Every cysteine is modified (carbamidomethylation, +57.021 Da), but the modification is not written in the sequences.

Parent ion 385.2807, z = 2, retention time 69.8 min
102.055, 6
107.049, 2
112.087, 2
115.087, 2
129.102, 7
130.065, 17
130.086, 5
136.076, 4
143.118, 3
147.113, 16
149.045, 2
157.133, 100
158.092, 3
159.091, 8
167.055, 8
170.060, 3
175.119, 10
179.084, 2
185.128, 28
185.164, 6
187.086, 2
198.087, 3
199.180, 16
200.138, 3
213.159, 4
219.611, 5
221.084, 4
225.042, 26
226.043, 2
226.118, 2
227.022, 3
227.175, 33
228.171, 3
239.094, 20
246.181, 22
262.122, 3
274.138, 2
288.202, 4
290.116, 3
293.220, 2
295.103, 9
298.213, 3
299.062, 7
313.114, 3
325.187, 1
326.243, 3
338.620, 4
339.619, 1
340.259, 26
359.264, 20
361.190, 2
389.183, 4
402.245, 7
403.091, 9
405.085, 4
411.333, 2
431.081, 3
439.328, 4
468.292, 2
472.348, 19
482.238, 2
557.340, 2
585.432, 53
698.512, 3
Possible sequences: {"AIIILVK": "95%"}
Chemical formula: C38H72N8O8
Fragment ions:
147.113	y1
246.181	y2
359.264	y3
472.348	y4
585.432	y5
293.220	y5^2
698.512	y6
185.128	b2
298.213	b3
129.102	y1-H2O
130.086	y1-NH3
228.171	y2-H2O
157.133	a2
185.164	internal LV-CO
199.180	internal II-CO
213.159	internal LV
227.175	internal II
326.243	internal ILV
340.259	internal III
439.328	internal IILV

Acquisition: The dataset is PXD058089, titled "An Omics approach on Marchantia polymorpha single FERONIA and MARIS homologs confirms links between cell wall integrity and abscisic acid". The analysed material came from Marchantia polymorpha. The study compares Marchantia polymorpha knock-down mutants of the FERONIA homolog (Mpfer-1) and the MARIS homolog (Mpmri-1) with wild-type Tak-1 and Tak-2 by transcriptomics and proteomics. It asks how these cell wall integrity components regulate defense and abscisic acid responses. Sample conditions: run type: fraction series; material: thallus with rhizoids; pooled conditions: Tak-1, Tak-2, Mpfer-1, Mpmri-1; extract: strong cation exchange fractionation; fraction: SCX fraction 8. Enzyme used for proteolysis: trypsin. The instrument was Q Exactive Plus, and the fragmentation method was HCD.